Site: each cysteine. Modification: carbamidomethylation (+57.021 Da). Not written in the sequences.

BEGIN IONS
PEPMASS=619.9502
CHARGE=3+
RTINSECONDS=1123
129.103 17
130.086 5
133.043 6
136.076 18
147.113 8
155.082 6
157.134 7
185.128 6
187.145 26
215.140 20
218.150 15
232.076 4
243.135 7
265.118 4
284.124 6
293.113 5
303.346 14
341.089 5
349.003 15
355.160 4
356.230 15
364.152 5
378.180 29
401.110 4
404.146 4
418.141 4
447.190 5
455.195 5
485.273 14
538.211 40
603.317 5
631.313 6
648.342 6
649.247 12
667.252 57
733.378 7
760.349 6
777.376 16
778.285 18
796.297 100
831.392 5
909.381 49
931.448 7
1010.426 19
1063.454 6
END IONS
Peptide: LAK(+43.01)EYEATLEECCAK 70%; alternatively (+43.01)-LAKEYEATLEECCAK 20%
Species: Bos taurus
Observed mass: 1856.829 Da
Peak identities (best match):
129.103: y1-H2O
130.086: y1-NH3
133.043: imm C(cam)
136.076: imm Y
147.113: y1
157.134: a2
185.128: b2
187.145: int. TL-CO
215.140: int. TL
218.150: y2
232.076: int. CA
243.135: int. LE
265.118: int. EY-CO
293.113: int. EY
356.230: b3
364.152: int. YEA
378.180: y3
455.195: y7^2
485.273: b4
538.211: y4
631.313: b5-NH3
648.342: b5
649.247: y5-H2O
667.252: y5
760.349: b6-NH3
777.376: b6
778.285: y6-H2O
796.297: y6
831.392: b7-NH3
909.381: y7
931.448: b8-H2O
1010.426: y8
1063.454: y9-H2O

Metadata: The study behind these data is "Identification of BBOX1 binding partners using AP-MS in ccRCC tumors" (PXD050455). Sample organism: Homo sapiens. Experimental condition: material: cell-derived xenograft tumor; extract: HA-agarose immunoprecipitate, tryptic digest. Enzymatic digestion was performed using trypsin. Peptides were fragmented with HCD and the spectra were recorded on Q Exactive HF.